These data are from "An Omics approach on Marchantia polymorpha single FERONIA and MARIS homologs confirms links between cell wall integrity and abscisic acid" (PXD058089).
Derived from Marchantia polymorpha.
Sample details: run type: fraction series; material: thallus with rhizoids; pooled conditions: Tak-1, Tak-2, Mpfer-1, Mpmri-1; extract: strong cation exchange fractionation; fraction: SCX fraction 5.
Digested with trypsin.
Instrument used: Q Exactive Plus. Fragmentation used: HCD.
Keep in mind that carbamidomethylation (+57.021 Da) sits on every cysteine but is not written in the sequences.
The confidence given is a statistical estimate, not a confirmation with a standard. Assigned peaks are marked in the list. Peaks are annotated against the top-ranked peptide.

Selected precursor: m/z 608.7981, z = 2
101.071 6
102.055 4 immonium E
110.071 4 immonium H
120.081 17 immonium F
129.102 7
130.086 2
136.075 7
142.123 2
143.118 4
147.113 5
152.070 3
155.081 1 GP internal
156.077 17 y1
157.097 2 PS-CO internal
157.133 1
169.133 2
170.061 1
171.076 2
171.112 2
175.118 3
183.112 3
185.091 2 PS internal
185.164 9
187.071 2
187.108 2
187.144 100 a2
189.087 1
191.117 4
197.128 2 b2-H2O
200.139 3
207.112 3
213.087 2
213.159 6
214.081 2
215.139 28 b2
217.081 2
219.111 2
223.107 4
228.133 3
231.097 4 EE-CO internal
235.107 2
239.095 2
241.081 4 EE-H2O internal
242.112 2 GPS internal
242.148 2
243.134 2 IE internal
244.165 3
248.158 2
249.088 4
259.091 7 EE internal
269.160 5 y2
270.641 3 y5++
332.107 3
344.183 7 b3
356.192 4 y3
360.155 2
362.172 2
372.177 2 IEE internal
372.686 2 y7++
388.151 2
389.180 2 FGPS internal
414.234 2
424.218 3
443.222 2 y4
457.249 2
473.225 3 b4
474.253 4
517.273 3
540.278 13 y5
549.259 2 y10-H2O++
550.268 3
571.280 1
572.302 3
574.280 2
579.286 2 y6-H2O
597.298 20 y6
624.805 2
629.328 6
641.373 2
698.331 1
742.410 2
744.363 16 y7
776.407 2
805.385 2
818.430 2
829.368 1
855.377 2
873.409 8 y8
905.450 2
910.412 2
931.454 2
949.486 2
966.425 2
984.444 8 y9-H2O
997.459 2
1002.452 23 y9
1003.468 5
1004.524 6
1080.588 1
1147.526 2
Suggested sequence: TIEEFGPSSIH (99%)
Modifications: none
Formula: C54H81N13O19
Theoretical neutral mass: 1215.5772 Da
Explained intensity: 63%
Cleavages seen: 9 of 10
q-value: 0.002
Taxon: Marchantia polymorpha
Measured neutral mass: 1215.582 Da